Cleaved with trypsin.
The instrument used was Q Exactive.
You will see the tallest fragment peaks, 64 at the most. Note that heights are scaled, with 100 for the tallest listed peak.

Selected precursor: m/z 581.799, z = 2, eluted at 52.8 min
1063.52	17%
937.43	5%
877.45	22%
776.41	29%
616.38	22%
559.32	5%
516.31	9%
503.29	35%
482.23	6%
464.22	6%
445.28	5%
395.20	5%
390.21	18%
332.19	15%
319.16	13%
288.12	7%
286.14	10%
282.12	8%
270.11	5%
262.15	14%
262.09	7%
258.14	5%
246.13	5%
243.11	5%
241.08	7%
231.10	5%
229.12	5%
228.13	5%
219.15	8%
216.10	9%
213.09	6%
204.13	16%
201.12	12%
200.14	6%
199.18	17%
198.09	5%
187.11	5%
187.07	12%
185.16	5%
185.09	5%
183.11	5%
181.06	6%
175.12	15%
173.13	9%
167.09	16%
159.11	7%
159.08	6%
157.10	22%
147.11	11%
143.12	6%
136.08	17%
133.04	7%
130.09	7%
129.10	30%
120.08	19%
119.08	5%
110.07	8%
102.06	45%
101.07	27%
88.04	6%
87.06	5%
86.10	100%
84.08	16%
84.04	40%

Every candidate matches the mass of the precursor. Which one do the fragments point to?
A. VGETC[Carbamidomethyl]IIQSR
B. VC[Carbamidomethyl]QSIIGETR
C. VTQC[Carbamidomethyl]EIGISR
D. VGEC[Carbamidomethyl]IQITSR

Answer: A

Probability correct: 99%
Peak labels:
L/I immonium	86.10
E immonium	102.06
E-H2O immonium	84.04
y4+	503.29
a2+	129.10
y6+	776.41
Q immonium	101.07
b2+	157.10
y5+	616.38
y7+	877.45
y3+	390.21
y9+	1063.52
y1+	175.12
y2+	262.15
internal-GE	187.07
b3+	286.14
internal-QS	216.10
internal-GET	288.12
internal-TC[Carbamidomethyl]	262.09
C(cam) immonium	133.04
internal-ET-H2O	213.09
internal-GE-CO	159.08
internal-QS-H2O	198.09
a3+	258.14
internal-GET-H2O	270.11
internal-ET	231.10